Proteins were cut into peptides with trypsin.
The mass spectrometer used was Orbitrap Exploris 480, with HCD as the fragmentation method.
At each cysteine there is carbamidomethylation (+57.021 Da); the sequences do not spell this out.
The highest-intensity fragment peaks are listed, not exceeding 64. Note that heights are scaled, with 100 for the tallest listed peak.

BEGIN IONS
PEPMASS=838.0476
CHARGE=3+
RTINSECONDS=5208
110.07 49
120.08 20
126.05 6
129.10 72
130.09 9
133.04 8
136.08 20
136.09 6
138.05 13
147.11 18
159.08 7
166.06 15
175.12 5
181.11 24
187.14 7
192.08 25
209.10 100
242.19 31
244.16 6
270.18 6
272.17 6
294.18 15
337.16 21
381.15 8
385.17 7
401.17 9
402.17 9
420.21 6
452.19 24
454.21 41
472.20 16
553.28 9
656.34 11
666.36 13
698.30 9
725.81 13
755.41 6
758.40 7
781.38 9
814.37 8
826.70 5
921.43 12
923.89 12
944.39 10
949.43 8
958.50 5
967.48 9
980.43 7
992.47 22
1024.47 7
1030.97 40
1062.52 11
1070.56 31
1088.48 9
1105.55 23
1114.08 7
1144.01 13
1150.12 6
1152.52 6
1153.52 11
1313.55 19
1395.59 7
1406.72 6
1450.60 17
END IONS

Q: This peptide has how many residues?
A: Residue count: 21.

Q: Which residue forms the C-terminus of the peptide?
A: K, lysine.

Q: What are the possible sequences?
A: AHQDPGTELLHCENEDLVCFK
How sure: 99%

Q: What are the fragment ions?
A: imm(H) = 110.07 | imm(F) = 120.08 | y1-H2O = 129.10 | y1-NH3 = 130.09 | imm(C(cam)) = 133.04 | y1 = 147.11 | GT internal = 159.08 | a2 = 181.11 | b2 = 209.10 | y2 = 294.18 | b3 = 337.16 | HQD internal = 381.15 | PGTE internal = 385.17 | b4 = 452.19 | y3 = 454.21 | NEDL internal = 472.20 | y4 = 553.28 | y5 = 666.36 | y11^2 = 725.81 | y20^3 = 814.37 | b16^2 = 923.89 | b9 = 949.43 | b17^2 = 980.43 | y8 = 1024.47 | y17^2 = 1030.97 | b10 = 1062.52 | y18^2 = 1088.48 | y19-NH3^2 = 1144.01 | y19^2 = 1152.52 | y9 = 1153.52 | y10 = 1313.55 | y11 = 1450.60